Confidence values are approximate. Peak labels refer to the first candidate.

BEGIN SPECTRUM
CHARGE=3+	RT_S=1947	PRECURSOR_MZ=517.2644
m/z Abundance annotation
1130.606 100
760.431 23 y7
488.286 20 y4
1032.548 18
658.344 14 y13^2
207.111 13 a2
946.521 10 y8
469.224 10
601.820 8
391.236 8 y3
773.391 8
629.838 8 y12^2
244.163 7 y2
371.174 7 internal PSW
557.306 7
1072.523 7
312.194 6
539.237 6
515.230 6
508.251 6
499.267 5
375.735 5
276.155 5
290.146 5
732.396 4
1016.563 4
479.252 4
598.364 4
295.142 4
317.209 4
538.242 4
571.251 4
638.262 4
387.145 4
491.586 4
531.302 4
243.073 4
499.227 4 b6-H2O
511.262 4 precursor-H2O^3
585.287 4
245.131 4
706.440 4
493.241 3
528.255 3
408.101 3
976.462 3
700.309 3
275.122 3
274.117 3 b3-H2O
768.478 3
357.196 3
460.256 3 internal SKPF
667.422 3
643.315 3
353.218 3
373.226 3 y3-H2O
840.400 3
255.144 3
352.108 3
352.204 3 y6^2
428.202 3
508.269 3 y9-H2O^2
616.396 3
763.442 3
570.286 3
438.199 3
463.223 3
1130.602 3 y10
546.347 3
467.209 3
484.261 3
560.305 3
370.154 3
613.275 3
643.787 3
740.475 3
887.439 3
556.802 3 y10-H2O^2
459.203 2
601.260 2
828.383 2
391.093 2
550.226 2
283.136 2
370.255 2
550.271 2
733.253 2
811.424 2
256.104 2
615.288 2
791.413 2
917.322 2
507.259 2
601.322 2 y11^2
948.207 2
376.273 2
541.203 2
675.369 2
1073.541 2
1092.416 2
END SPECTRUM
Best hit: SFGGAPSWGSKPFPK - 99%
Modifications: none
Mass error: -0.7 ppm
Explained intensity: 26%
Backbone bonds with an ion: 10 of 14
Precursor neutral mass: 1548.771 Da
Residues whose order the peaks leave open: S1-F2, P6-S7, S10-K11, P14-K15

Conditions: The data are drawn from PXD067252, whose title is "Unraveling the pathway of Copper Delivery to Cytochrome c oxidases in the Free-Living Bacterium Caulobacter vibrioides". Sample: Caulobacter vibrioides NA1000. Conditions of this sample: strain: NA1000; material: whole cells. Peptides were produced with trypsin as the protease. The instrument used was timsTOF Pro.